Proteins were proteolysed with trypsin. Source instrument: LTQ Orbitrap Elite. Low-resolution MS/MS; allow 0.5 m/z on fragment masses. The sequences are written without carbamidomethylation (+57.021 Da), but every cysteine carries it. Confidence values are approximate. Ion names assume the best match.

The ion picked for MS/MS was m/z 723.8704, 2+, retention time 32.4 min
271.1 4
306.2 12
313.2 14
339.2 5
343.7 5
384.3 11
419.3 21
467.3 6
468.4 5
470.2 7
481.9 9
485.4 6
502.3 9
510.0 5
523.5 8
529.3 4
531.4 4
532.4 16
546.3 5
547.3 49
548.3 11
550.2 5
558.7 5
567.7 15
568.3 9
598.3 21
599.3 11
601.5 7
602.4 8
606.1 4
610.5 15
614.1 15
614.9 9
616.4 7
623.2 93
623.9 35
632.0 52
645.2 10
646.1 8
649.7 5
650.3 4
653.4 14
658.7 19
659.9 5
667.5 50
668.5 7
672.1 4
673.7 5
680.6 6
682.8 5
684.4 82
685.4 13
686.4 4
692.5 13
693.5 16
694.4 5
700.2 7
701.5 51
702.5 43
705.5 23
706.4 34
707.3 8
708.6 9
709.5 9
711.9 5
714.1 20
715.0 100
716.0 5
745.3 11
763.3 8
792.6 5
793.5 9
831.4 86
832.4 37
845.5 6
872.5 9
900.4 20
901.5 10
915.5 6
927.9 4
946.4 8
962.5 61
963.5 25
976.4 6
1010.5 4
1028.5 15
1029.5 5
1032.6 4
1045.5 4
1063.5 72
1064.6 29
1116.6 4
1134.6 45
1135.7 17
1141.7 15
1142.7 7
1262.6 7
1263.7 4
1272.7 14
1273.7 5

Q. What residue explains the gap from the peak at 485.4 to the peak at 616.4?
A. The residue matching the gap of 131.0 is methionine (M), residue mass 131.0.

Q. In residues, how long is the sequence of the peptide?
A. Number of residues: 12.

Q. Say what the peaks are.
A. precursor-H2O++ = 715.0, y6 = 831.4, y5 = 684.4, y8 = 1063.5, y7 = 962.5, y10++ = 632.0, y11++ = 667.5, y4 = 547.3, y9 = 1134.6, y6 isotope = 832.4, y8 isotope = 1064.6, y7 isotope = 963.5, b6-H2O = 598.3, y3 = 419.3, b8 = 900.4, y9 isotope = 1135.7, y8++ = 532.4, y9++ = 567.7, b9 = 1028.5, b10 = 1141.7, b3 = 313.2, b11 = 1272.7, y5 isotope = 685.4, y2 = 306.2, y4 isotope = 548.3, b7-H2O = 745.3, b4 = 384.3, b8 isotope = 901.5, y7++ = 481.9, a8 = 872.5, b7 = 763.3, b6 = 616.4, y10 = 1262.6, b10 isotope = 1142.7, b5-H2O = 467.3, b5 = 485.4, b9 isotope = 1029.5, b11 isotope = 1273.7, y8-H2O = 1045.5, y10 isotope = 1263.7, b9-H2O = 1010.5, y9-H2O = 1116.6, y4-H2O = 529.3

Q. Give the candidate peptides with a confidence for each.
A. LAQATMFHQLMR
Estimated confidence: 0.99